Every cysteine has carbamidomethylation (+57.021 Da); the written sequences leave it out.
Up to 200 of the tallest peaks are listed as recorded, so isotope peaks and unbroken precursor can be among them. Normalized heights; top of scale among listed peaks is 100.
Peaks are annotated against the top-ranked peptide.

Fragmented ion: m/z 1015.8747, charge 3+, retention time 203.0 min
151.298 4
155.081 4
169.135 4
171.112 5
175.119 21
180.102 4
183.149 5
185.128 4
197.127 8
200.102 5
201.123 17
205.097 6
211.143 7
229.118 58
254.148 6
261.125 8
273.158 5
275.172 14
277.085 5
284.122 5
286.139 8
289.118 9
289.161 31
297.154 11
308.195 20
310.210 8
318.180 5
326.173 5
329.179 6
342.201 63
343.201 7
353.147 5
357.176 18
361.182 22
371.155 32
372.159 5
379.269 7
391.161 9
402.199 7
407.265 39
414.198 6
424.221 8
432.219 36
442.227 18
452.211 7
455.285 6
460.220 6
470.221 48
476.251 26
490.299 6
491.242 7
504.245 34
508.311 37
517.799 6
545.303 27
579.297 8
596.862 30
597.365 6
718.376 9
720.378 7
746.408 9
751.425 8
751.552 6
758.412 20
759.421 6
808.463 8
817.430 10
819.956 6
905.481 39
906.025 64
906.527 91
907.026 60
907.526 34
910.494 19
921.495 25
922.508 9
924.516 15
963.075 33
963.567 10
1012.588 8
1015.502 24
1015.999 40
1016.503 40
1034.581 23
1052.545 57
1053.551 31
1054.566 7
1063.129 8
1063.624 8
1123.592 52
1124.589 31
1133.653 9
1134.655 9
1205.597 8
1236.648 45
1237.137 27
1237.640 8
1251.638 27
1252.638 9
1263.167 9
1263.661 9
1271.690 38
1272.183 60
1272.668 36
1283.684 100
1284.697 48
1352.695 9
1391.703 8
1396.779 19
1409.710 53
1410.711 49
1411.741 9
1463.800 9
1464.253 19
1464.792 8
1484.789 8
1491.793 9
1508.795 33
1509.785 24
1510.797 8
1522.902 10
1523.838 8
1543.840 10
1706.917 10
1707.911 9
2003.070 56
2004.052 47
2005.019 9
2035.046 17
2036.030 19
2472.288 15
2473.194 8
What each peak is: 175.119 y1 +R | 361.182 y3 +GE | 432.219 y4 +A | 545.303 y5 +L | 273.158 y5^2 | 758.412 y7 +NV | 905.481 y8 +F | 1052.545 y9 +F | 1123.592 y10 +A | 1251.638 y11 +Q | 1352.695 y12 +T | 1409.710 y13 +G | 1508.795 y14 +V | 2035.046 y19 | 1271.690 y24^2 | 357.176 b4 | 504.245 b5 +F | 910.494 b9 | 1391.703 y13-18 | 1263.167 y24-17^2 | 329.179 a4 | 476.251 a5 | 286.139 int DLG | 308.195 int PPL | 310.210 int PLV | 318.180 int LGF | 407.265 int PPLV | 414.198 int PTSQ | 508.311 int PPLVT | 759.421 y7 M+1 | 1053.551 y9 M+1 | 1124.589 y10 M+1 | 1252.638 y11 M+1 | 1263.661 y24-17^2 M+1 | 1272.183 y24^2 M+1 | 1410.711 y13 M+1
Candidate: ADLGFPPLVTPTSQIVGTQAFFNVLAGER (prob. 99%)
Mods: none; Elemental formula: C140H217N35O41; Measured neutral mass: 3044.602 Da; Order not shown by the fragments: A1-G4, P6-V9, P11-I15, N23-V24, G27-E28

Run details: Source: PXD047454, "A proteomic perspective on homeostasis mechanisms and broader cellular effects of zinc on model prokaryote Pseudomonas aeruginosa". The sample under study is from Pseudomonas aeruginosa PAO1. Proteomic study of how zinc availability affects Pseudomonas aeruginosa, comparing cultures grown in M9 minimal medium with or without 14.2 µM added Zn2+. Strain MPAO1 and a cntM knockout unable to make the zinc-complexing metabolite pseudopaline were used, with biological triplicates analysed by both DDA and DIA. Sample details: material: cells; medium: M9 minimal medium; time: 16 h (mid-log phase). The digesting enzyme was trypsin. Data were collected on Q Exactive.